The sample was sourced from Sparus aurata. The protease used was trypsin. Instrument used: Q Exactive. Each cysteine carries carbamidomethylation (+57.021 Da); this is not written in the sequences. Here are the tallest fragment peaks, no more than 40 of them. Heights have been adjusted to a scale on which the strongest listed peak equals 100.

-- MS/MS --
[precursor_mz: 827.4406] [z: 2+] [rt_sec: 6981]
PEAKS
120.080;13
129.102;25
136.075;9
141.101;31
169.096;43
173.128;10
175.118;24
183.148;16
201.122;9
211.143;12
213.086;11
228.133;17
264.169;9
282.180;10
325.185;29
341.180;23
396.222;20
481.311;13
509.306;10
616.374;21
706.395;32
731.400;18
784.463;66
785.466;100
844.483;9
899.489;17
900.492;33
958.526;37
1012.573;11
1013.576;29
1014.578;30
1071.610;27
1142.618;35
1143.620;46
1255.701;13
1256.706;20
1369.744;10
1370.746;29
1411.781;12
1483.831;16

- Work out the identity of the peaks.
  175.118 y(1)+ +R | 616.374 y(5)+ | 731.400 y(6)+ +D | 844.483 y(7)+ +I | 958.526 y(8)+ +N | 1071.610 y(9)+ +L | 1411.781 y(12)+ +PDK | 706.395 y(12)++

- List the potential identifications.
  [+42.0106]-AEPDKLNIDSIIQR
Certainty: almost certain

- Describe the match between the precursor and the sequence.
  A theoretical m/z of 827.4440 puts the error at -4.1 ppm.

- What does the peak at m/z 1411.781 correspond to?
  What appears at m/z 1411.781 is y(12)+, namely the last 12 residues (PDKLNIDSIIQR), charge 1+.

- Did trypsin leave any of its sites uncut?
  Count: 1. Location: after K5.